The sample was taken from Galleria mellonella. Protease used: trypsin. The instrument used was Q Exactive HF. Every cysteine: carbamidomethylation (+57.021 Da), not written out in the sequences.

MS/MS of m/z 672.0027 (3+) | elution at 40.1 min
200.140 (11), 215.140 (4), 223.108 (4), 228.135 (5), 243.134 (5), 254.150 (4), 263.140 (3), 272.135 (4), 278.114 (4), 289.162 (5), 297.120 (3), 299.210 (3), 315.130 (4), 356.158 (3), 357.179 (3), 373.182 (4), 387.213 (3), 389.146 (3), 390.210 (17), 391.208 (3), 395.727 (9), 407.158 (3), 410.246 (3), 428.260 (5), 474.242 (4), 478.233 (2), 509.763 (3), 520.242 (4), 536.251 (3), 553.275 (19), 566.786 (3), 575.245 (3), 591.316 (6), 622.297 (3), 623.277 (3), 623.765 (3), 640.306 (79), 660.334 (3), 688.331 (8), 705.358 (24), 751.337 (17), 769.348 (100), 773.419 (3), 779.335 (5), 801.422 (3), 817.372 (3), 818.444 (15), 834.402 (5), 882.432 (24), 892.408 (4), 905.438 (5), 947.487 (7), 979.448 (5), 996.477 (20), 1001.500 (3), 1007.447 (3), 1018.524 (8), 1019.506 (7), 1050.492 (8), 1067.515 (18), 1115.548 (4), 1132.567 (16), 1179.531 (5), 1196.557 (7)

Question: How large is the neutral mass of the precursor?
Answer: 2012.986 Da, the result of (m/z minus 1.00728) times 3.

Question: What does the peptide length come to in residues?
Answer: 17 amino acid residues.

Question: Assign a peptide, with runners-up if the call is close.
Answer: {"IGKEYNIEANIESYTNR": "99%"}

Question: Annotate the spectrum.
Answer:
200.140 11 internal NI-CO
215.140 4 internal IE-CO
223.108 4 unknown
228.135 5 internal NI
243.134 5 internal IE
254.150 4 unknown
263.140 3 unknown
272.135 4 y2-NH3
278.114 4 internal YN
289.162 5 y2
297.120 3 internal EAN-H2O
299.210 3 b3
315.130 4 internal EAN
356.158 3 unknown
357.179 3 internal NIE
373.182 4 y3-NH3
387.213 3 unknown
389.146 3 internal EYN-H2O
390.210 17 y3
391.208 3 unknown
395.727 9 unknown
407.158 3 internal EYN
410.246 3 unknown
428.260 5 unknown
474.242 4 b8++
478.233 2 internal GKEY
509.763 3 b9++
520.242 4 internal EYNI
536.251 3 y4-NH3
553.275 19 y4
566.786 3 b10++
575.245 3 unknown
591.316 6 b5
622.297 3 y5-H2O
623.277 3 y5-NH3
623.765 3 unknown
640.306 79 y5
660.334 3 unknown
688.331 8 b6-NH3
705.358 24 b6
751.337 17 y6-H2O
769.348 100 y6
773.419 3 unknown
779.335 5 unknown
801.422 3 b7-NH3
817.372 3 unknown
818.444 15 b7
834.402 5 unknown
882.432 24 y7
892.408 4 unknown
905.438 5 unknown
947.487 7 b8
979.448 5 y8-NH3
996.477 20 y8
1001.500 3 b9-NH3
1007.447 3 unknown
1018.524 8 b9
1019.506 7 unknown
1050.492 8 y9-NH3
1067.515 18 y9
1115.548 4 b10-NH3
1132.567 16 b10
1179.531 5 y10-NH3
1196.557 7 y10

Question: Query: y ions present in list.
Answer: y2, y3, y4, y5, y6, y7, y8, y9 and y10.

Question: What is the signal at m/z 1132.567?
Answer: mz=1132.567; ion=b10; description=the first 10 residues (IGKEYNIEAN), charge 1+